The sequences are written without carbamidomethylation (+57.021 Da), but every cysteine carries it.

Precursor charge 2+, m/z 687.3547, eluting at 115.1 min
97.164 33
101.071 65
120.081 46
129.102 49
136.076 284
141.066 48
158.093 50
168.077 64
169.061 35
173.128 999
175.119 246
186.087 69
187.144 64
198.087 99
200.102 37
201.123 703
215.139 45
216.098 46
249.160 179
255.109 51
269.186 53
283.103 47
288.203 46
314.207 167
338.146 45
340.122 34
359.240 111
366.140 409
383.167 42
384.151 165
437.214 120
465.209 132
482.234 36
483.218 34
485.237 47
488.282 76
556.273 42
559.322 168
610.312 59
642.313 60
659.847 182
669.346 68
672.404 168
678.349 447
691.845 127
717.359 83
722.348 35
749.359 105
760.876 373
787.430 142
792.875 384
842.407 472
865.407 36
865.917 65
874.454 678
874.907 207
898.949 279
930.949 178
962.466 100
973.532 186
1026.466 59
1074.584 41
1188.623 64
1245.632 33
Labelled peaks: 175.119 (y1 +R), 288.203 (y2 +I), 359.240 (y3 +A), 488.282 (y4 +E), 559.322 (y5 +A), 672.404 (y6 +I), 787.430 (y7 +D), 973.532 (y9 +VS), 1074.584 (y10 +T), 1188.623 (y12 +GG), 1245.632 (y13 +G), 186.087 (b2 +QG), 168.077 (b2-H2O), 169.061 (b2-NH3), 283.103 (b4-NH3), 383.167 (b5-H2O), 384.151 (b5-NH3), 482.234 (b6-H2O), 483.218 (b6-NH3), 101.071 (a1), 158.093 (a2), 678.349 (parent-H2O 2+), 198.087 (int. GGT-H2O), 216.098 (int. GGT)
Putative peptide: QGGGTVSDIAEAIR
Confidence in the match: 0.99
Modified residues: none
Molecular formula: C56H96N18O22
Theoretical neutral mass: 1372.6947 Da
Precursor error: +0.1 ppm
Explained intensity: 26%
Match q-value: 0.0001
Stretches of unproven order: V6-S7

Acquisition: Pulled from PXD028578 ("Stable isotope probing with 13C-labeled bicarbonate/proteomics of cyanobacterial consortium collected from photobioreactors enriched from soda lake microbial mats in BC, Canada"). Experimental condition: organism: cyanobacterial consortium (Candidatus Phormidium alkaliphilum with heterotrophic bacteria); material: cell pellet; treatment: 13C-bicarbonate (2% 13C); setting: stirred photobioreactor, 16:8 h light:dark. Proteolysis: trypsin. The instrument in this experiment was Q Exactive; ions were fragmented by HCD.